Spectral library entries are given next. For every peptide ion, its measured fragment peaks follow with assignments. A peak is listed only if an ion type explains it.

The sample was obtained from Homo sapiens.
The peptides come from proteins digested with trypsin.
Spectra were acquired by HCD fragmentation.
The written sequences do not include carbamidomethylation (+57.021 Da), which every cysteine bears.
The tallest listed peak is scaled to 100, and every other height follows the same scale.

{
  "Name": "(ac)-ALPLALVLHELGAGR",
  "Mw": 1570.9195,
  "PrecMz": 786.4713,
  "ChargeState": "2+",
  "mz_values": [102.056, 110.072, 158.092, 175.119, 227.139, 242.150, 282.181, 324.192, 360.198, 370.196, 395.266, 409.282, 437.276, 473.285, 494.336, 508.313, 568.334, 602.324, 621.400, 673.403, 739.384, 852.470, 951.540, 1064.625, 1135.663, 1248.750, 1345.795],
  "intensity_values": [18, 13, 8, 57, 18, 16, 95, 56, 24, 16, 40, 7, 40, 29, 21, 46, 15, 21, 11, 45, 69, 100, 92, 62, 50, 27, 57],
  "label": ["imm E", "imm H", "y1-NH3+", "y1+", "b2+", "internal LGA", "internal PLA", "b3+", "y4+", "y7++", "internal LPLA", "a4+", "b4+", "y5+", "internal PLALV", "b5+", "y11++", "y6+", "b6+", "y13++", "y7+", "y8+", "y9+", "y10+", "y11+", "y12+", "y13+"]
}
Confidence in the match: confident